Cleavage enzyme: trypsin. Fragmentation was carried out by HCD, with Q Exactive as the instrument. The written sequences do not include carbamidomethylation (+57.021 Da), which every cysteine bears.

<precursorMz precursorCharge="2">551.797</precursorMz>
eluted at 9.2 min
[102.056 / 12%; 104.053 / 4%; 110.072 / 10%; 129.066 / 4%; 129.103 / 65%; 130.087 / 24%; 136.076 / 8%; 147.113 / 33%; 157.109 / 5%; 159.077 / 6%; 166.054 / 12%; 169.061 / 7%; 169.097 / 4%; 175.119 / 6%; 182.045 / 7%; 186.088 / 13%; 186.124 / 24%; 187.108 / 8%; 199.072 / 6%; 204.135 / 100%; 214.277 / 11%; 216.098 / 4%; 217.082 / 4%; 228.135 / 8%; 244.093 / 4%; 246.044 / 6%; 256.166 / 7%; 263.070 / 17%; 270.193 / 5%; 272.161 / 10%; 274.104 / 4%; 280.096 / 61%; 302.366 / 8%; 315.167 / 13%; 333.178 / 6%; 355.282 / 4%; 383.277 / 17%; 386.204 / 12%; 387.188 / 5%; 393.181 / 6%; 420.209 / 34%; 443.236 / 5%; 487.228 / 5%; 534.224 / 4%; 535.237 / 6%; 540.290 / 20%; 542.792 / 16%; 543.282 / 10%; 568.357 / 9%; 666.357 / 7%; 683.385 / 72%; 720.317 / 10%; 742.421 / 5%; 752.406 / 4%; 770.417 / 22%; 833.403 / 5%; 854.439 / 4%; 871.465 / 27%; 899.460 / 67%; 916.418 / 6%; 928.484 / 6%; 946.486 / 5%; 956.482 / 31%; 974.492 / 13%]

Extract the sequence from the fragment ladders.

With m/z 551.797 and charge 2+, the precursor has a neutral mass of 1101.579 Da.

y-ion ladder, read starting at the C-terminus, from H2O plus a proton (19.018):
y1 147.113: +128.095 = K
y2 204.135: +57.022 = G
y3 333.178: +129.043 = E
y4 420.209: +87.031 = S
y5 535.237: +115.028 = D
y7 720.317: +185.080 = a gap (could be A + N, or G + Q, in either order)
y8 833.403: +113.086 = L/I
y9 946.486: +113.083 = L/I
Intact peptide (MH+) less the final y ion: 156.10 = R

b series, N-terminal residue first, counted from a proton (1.007):
b2 270.193: +269.186 = a gap (could be L/I + R, in either order)
b3 383.277: +113.084 = L/I
b5 568.357: +185.080 = a gap (could be A + N, or G + Q, in either order)
b6 683.385: +115.028 = D
b7 770.417: +87.032 = S
b8 899.460: +129.043 = E
b9 956.482: +57.022 = G
Delta mass, final b ion to full peptide (MH+ minus water): 128.09 = K

The steps fix RLL[185.080]DSEGK, where a mass stands for residues that they leave open. L is written for L/I.

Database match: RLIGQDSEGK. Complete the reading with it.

Gap 185.080 -> GQ (185.080)
Whole peptide: calculated 1101.578 Da, measured 1101.579.

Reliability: 99%
Ions assigned: E immonium (102.056) | y1-H2O (129.103) | y1-NH3 (130.087) | y1 (147.113) | int(GQ) (186.088) | y2-H2O (186.124) | y2-NH3 (187.108) | int(SE-H2O) (199.072) | y2 (204.135) | int(QD-CO) (216.098) | int(SE) (217.082) | int(QD) (244.093) | b2 (270.193) | int(SEG) (274.104) | y3-H2O (315.167) | y3 (333.178) | a3 (355.282) | b3 (383.277) | y4 (420.209) | y5 (535.237) | precursor-H2O++ (542.792) | precursor-NH3++ (543.282) | b5 (568.357) | b6-NH3 (666.357) | b6 (683.385) | y7 (720.317) | a7 (742.421) | b7-H2O (752.406) | b7 (770.417) | y8 (833.403) | a8 (871.465) | b8 (899.460) | y9-H2O (928.484) | y9 (946.486) | b9 (956.482)